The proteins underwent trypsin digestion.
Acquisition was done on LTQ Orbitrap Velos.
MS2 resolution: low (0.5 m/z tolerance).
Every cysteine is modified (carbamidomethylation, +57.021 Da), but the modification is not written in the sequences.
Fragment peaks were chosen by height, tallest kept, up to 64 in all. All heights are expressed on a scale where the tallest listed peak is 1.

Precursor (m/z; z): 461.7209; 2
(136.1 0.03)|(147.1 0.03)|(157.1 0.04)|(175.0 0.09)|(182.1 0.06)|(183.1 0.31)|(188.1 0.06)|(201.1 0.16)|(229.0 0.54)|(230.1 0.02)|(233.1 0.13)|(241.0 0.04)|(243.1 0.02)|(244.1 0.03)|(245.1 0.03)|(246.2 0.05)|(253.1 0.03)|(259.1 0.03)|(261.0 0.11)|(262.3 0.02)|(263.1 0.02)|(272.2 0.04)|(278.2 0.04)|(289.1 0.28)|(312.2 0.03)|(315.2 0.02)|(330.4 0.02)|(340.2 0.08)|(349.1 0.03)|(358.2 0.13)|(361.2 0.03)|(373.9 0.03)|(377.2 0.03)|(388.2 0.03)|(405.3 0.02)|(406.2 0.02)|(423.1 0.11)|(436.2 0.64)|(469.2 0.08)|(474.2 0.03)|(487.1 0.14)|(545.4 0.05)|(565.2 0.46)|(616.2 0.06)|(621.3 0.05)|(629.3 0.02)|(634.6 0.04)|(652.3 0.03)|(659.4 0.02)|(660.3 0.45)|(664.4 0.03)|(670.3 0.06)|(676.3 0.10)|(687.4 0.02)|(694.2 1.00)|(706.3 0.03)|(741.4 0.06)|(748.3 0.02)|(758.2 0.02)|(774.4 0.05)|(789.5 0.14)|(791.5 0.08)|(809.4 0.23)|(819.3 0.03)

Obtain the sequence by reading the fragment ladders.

The precursor, m/z 461.7209 with charge state 2+, has neutral mass 921.427 Da.

With water plus a proton (19.018) as the starting point, the y ladder from the C-terminus reads:
y1 175.0: +156.0 = R
y2 289.1: +114.1 = N
y3 436.2: +147.1 = F
y4 565.2: +129.0 = E
y5 694.2: +129.0 = E
y6 809.4: +115.2 = D
From the last y ion to the intact peptide (MH+): 113.0 = L/I

In the b series, reading runs from the N-terminus and begins at a proton (1.007):
b2 229.0: +228.0 = a gap consistent with D + L/I, or E + V, or M + P, or N + N
b3 358.2: +129.2 = E
b4 487.1: +128.9 = E
b6 748.3: +261.2 = a gap consistent with C(+57.02) + T, or F + N, or M(+15.99) + N
Mass difference, last b ion to MH+ minus H2O: 156.1 = R

Peptide: LDEEFNR | calculated mass: 921.419 Da. Note that the steps do not separate L from I.

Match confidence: near certain
Annotation:
  175.0 y1+
  289.1 y2+
  436.2 y3+
  565.2 y4+
  694.2 y5+
  809.4 y6+
  229.0 b2+
  358.2 b3+
  487.1 b4+
  748.3 b6+
  157.1 y1-H2O+
  676.3 y5-H2O+
  340.2 b3-H2O+
  469.2 b4-H2O+
  616.2 b5-H2O+
  201.1 a2+